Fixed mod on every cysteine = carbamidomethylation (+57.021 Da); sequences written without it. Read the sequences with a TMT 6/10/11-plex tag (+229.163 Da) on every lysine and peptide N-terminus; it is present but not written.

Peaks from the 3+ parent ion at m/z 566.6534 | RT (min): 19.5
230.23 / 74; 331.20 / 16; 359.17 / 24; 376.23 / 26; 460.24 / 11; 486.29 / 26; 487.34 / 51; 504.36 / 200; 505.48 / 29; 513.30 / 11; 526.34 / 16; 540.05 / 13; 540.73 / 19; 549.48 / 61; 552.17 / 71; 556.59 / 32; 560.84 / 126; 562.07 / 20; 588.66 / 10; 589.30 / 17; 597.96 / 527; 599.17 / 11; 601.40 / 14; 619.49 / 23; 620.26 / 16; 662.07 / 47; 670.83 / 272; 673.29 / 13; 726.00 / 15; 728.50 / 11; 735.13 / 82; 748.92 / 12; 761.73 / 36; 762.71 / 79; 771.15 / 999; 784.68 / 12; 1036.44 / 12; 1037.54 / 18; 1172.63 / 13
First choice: no peptide assigned
Precursor neutral mass: 1696.938 Da

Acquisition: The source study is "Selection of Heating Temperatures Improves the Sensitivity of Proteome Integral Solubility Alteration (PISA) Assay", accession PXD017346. Biological source: Homo sapiens. Sample details: material: cell line lysate. Digest: trypsin. Instrument: Orbitrap Fusion (fragmentation by CID). The fragment scans are low resolution (about ±0.5 m/z).